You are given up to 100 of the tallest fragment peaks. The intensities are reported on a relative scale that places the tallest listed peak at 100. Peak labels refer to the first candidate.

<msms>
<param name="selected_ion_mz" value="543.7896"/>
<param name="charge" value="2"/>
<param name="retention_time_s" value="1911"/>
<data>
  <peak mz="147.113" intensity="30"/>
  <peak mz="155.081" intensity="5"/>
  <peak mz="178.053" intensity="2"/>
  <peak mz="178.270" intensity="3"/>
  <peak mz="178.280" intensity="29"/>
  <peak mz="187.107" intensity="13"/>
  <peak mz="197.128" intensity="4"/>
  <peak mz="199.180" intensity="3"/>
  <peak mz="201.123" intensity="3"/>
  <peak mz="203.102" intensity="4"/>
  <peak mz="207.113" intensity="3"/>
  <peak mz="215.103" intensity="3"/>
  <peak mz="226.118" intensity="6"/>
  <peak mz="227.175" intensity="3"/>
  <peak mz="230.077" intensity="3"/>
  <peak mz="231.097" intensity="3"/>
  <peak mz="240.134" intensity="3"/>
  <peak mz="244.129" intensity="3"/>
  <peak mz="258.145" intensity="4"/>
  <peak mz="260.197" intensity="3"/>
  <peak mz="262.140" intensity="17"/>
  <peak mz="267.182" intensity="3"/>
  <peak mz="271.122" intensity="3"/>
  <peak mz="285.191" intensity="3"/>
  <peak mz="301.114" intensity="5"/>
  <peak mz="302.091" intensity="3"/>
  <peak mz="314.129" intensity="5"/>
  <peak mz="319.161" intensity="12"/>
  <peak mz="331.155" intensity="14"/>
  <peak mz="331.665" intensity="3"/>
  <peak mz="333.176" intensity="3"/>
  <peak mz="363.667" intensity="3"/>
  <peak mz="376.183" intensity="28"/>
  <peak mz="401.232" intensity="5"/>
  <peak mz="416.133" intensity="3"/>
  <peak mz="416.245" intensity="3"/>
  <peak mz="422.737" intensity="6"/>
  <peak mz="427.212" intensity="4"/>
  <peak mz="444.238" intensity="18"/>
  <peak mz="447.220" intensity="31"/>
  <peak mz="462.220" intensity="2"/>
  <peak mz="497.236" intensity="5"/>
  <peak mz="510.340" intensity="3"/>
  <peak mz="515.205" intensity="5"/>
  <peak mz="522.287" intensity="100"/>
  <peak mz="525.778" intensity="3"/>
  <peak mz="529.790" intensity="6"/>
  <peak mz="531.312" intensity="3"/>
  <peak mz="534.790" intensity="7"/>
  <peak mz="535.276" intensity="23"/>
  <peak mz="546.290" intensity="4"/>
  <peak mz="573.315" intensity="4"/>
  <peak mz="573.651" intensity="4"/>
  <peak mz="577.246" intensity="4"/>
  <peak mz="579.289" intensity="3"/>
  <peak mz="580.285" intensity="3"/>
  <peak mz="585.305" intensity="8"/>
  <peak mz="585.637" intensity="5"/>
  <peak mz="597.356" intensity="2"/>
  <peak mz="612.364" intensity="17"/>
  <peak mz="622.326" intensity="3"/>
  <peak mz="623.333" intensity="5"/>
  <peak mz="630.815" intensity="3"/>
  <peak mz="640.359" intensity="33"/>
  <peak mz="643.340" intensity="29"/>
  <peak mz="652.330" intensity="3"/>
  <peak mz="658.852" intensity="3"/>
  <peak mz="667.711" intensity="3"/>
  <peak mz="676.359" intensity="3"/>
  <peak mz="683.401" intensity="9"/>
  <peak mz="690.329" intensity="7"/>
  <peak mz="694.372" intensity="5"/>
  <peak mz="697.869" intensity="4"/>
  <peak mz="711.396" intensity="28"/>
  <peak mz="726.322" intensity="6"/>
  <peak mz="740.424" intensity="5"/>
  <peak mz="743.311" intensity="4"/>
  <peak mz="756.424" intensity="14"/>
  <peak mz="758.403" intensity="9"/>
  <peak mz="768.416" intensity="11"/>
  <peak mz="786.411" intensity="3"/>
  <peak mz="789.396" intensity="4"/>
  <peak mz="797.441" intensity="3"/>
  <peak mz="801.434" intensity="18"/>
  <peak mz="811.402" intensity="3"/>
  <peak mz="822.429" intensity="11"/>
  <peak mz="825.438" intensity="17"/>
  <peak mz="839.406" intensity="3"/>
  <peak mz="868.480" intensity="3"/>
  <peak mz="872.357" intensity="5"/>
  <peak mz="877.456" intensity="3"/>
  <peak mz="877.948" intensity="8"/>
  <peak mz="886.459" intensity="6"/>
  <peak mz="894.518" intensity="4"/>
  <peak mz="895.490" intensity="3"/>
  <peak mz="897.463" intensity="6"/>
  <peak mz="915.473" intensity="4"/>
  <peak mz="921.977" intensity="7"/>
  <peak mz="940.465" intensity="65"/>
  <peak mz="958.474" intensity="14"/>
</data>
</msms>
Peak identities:
m/z 147.113: y1
m/z 197.128: internal PV
m/z 230.077: internal GGD
m/z 244.129: y2-H2O
m/z 262.140: y2
m/z 301.114: internal AGGD
m/z 314.129: b2-NH3
m/z 319.161: y3
m/z 331.155: b2
m/z 376.183: y4
m/z 416.245: a3
m/z 427.212: b3-NH3
m/z 444.238: b3
m/z 447.220: y5
m/z 462.220: b9-NH3++
m/z 497.236: internal PVAGGD
m/z 535.276: precursor-NH3++
m/z 546.290: y6
m/z 612.364: a5
m/z 623.333: b5-NH3
m/z 640.359: b5
m/z 643.340: y7
m/z 683.401: a6
m/z 694.372: b6-NH3
m/z 711.396: b6
m/z 740.424: a7
m/z 756.424: y8
m/z 768.416: b7
m/z 797.441: a8
m/z 825.438: b8
m/z 894.518: y9-H2O
m/z 940.465: b9
Sequences that fit:
1. [Carbamyl]-MRIPVAGGDK - fairly high, 90%
Mass error: -0.5 ppm
Intensity explained: 51%
Bonds covered: 8 of 9
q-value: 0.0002
Source protein: Cyclin-T1 (CCNT1, O60563)
Species: Homo sapiens
Order taken from the database: M1-R2

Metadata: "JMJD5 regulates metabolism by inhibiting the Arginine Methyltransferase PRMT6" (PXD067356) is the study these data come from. The study's record names Homo sapiens and Mus musculus. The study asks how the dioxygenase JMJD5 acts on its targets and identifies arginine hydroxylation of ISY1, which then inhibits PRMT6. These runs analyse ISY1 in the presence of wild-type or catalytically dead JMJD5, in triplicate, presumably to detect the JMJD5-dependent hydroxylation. The protease here was trypsin. MS2 spectra: HCD, acquired on Orbitrap Fusion Lumos.